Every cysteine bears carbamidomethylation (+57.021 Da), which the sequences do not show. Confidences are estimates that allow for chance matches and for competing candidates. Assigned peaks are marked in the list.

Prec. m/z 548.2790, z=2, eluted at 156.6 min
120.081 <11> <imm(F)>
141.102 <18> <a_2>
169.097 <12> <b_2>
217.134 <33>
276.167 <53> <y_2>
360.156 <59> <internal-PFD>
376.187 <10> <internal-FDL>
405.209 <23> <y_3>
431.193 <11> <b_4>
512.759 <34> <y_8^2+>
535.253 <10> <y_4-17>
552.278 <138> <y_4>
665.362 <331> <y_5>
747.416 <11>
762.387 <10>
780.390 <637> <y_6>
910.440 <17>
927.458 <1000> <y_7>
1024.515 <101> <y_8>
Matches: {"APFDLFETR": "99%"}
Mods: none
Elemental formula: C51H74N12O15
Monoisotopic mass: 1094.5397 Da
Error: +3.5 ppm
Share of listed intensity explained: 97%
Source protein: Heat shock protein 90 (BN1205_082150, A0A0F7V6Y1)
Observed mass: 1094.543 Da
Stretches of unproven order: T8-R9

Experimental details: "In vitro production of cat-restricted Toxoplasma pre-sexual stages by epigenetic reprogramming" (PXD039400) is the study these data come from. Organisms in this study: Homo sapiens and Toxoplasma gondii RH. Sample details: strain: RH AP2XII-1 mAID / AP2XI-2 mAID; material: infected human foreskin fibroblast cells; genotype: AP2XII-1 and AP2XI-2 conditional double knockdown (auxin-inducible degron); treatment: indole-3-acetic acid (AP2 depletion); time: 48 h; medium: DMEM with 10% fetal bovine serum. The proteins underwent trypsin digestion. Source instrument: Q Exactive HF.